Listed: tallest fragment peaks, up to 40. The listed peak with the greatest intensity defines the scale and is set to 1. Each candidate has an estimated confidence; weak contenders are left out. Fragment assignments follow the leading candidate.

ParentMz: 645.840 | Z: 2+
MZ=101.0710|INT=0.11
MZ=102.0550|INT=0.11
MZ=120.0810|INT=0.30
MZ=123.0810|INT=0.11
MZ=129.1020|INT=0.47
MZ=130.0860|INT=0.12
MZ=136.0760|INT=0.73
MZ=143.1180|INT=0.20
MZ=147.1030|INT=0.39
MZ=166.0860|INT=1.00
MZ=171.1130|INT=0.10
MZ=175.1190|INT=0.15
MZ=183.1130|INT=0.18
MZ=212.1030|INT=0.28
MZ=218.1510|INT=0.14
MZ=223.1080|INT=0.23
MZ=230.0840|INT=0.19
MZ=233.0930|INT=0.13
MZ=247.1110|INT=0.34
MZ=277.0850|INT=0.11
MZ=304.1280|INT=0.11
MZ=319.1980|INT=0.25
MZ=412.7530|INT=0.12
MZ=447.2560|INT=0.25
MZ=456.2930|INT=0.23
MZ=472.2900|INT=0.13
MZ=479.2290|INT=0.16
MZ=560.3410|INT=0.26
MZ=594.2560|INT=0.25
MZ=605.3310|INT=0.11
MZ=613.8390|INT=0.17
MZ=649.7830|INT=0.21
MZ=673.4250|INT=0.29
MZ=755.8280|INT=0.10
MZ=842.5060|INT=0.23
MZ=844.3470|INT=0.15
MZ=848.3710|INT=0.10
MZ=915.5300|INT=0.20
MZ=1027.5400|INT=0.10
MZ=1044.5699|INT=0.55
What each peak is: 218.1510 (y2), 319.1980 (y3), 447.2560 (y4), 560.3410 (y5), 673.4250 (y6), 915.5300 (y8), 1044.5699 (y9), 247.1110 (b2), 129.1020 (y1-H2O), 130.0860 (y1-NH3), 1027.5400 (y9-NH3), 183.1130 (b2-CH4SO), 613.8390 (parent-CH4SO^2), 101.0710 (Q immonium), 102.0550 (E immonium)
Best match: VM[+15.9949]ENQLLQTAK - very high, 99%
Modified residues: oxidation on M2 | Chemical formula: C54H95N15O19S | Monoisotopic mass: 1289.6649 Da | Matched intensity: 38% | Bonds covered: 7 of 10 | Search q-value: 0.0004 | Measured neutral mass: 1289.665 Da

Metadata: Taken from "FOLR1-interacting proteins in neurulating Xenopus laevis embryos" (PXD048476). Material from Xenopus laevis was analysed. Protein digestion was performed with trypsin. Instrument used: Q Exactive.